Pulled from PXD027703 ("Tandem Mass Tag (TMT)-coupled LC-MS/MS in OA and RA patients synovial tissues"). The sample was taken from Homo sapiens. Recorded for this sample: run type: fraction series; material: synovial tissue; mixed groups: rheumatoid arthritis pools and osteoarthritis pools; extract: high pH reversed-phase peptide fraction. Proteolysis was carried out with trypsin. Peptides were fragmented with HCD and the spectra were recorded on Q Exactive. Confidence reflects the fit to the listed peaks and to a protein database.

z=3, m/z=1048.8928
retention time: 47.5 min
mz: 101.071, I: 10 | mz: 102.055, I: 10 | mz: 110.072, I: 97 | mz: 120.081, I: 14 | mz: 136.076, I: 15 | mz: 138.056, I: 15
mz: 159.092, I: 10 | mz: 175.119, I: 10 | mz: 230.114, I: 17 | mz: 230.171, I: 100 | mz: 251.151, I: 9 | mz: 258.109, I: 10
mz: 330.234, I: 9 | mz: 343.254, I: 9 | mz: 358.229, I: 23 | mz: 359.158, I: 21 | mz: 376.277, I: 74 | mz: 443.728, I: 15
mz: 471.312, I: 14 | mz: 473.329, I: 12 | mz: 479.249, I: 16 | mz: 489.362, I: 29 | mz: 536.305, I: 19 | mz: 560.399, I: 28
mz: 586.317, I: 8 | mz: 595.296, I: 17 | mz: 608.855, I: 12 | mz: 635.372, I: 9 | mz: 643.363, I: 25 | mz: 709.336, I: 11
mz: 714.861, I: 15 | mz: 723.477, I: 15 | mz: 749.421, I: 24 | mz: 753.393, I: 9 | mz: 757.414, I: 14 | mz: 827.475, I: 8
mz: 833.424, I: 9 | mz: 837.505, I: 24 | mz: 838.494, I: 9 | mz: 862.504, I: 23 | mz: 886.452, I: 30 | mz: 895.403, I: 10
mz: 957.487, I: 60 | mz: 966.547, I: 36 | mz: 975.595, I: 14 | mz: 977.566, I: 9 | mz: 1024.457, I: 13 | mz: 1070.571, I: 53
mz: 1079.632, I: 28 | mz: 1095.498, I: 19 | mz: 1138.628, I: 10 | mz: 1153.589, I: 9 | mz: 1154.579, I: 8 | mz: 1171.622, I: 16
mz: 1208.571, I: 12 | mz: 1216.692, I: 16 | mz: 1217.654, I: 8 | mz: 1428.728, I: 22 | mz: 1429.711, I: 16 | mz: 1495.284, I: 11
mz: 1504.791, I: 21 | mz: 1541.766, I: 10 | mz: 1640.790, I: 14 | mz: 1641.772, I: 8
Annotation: [(376.277, "y1"), (489.362, "y2"), (560.399, "y3"), (837.505, "y5"), (966.547, "y6"), (1079.632, "y7"), (1216.692, "y8"), (608.855, "y8²⁺"), (1504.791, "y11"), (358.229, "b1"), (471.312, "b2"), (643.363, "b4"), (886.452, "b6"), (957.487, "b7"), (1070.571, "b8"), (1171.622, "b9"), (1428.728, "b11"), (1154.579, "b19²⁺"), (330.234, "a1"), (230.114, "int. TQ"), (251.151, "int. HL"), (258.109, "int. QE"), (359.158, "int. TQE"), (101.071, "immonium Q"), (102.055, "immonium E"), (110.072, "immonium H"), (136.076, "immonium Y"), (230.171, "cleaved tag")]
Call: (tmt)-QLGDNEAITQEIVGC(cam)AHLENYALK(tmt) - firm
Mods: a TMT 6/10/11-plex tag on the N-terminus, carbamidomethylation on C15 and a TMT 6/10/11-plex tag on K24
Chemical formula: C131[13C]8H224N34[15N]2O44S
Share of listed intensity explained: 64%
Cleavages seen: 16 of 23
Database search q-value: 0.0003
From protein: Vacuolar protein sorting-associated protein VTA1 homolog (VTA1, Q9NP79)
Protein's organism: Homo sapiens